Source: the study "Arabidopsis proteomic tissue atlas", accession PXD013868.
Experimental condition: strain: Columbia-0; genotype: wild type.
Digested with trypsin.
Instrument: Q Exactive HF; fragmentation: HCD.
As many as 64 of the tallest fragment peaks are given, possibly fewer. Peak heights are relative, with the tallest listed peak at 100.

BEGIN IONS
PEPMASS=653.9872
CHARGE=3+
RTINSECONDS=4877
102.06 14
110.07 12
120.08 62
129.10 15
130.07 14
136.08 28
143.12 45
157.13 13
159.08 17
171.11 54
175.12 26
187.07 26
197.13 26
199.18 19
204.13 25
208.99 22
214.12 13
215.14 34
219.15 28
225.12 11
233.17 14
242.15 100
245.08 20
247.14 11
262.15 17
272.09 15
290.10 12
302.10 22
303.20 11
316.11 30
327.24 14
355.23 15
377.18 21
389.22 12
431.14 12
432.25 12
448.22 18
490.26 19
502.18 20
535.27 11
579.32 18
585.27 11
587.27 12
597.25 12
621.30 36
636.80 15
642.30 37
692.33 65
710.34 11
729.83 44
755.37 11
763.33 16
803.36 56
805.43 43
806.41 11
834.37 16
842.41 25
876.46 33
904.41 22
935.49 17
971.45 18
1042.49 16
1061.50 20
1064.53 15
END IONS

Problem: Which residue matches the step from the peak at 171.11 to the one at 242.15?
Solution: The residue mass of alanine (A) is 71.04, which matches the gap of 71.04.

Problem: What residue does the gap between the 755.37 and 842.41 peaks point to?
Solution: With a residue mass of 87.03, serine (S) matches the gap of 87.04.

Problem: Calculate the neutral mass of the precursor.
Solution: The expression (m/z − 1.00728) × 3 evaluates to 1958.940 Da.

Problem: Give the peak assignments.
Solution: Imm-E at 102.06, Imm-H at 110.07, Imm-F at 120.08, a2 at 143.12, b2 at 171.11, y1 at 175.12, b3 at 242.15, y2 at 262.15, a4 at 327.24, b4 at 355.23, internal ALFG at 389.22, y4 at 448.22, y5 at 585.27, y12²⁺ at 636.80, y6 at 642.30, y14²⁺ at 729.83, y7 at 755.37, y15²⁺ at 803.36, y8 at 842.41, y9 at 971.45, y10 at 1042.49

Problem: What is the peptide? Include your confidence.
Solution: GLALFGETEAESLGHGESR
Confidence in the match: firm, 99%

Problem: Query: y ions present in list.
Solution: y1, y2, y4, y5, y6, y7, y8, y9, y10, y12, y14 and y15.

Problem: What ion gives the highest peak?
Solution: m/z 242.15 is b3: the first 3 residues (GLA), charge 1+.